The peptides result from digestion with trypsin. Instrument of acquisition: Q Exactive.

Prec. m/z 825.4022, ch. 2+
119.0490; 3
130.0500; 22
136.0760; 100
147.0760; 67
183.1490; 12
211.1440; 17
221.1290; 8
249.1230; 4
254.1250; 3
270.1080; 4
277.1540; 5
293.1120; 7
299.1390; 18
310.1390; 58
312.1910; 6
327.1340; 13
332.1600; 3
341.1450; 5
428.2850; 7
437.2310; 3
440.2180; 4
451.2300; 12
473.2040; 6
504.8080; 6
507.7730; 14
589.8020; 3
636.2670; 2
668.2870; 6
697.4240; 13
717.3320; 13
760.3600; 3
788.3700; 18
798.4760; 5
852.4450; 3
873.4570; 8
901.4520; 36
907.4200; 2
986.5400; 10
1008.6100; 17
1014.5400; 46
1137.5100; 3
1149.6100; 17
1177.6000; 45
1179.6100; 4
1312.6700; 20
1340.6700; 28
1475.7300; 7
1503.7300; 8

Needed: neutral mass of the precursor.
First m/z − 1.00728, then × 2: 1648.790 Da.

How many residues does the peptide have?
Residues: 13.

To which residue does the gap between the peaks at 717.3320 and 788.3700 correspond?
That is a gap of 71.0380, so it matches alanine (A) (residue mass 71.0371).

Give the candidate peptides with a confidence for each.
NRPSFDAILYYYQ
Probability: 0.99

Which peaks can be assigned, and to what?
mz,ion
130.0500,y1-NH3
136.0760,immonium Y
147.0760,y1
254.1250,b2-NH3
277.1540,internal LY
293.1120,y2-NH3
299.1390,internal YY-CO
310.1390,y2
327.1340,internal YY
332.1600,internal PSF
440.2180,internal LYY
451.2300,b8++
473.2040,y3
507.7730,b9++
636.2670,y4
717.3320,b6
788.3700,b7
873.4570,a8
901.4520,b8
986.5400,a9
1014.5400,b9
1149.6100,a10
1177.6000,b10
1312.6700,a11
1340.6700,b11
1475.7300,a12
1503.7300,b12

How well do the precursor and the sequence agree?
The expected m/z is 825.4016, making the error +0.8 ppm.

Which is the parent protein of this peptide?
Potassium voltage-gated channel subfamily A member 6 (Kcna6, Q61923), residues 89 to 101 (not unique: other genes encoding it, 4).

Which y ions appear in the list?
y1, y2, y3 and y4.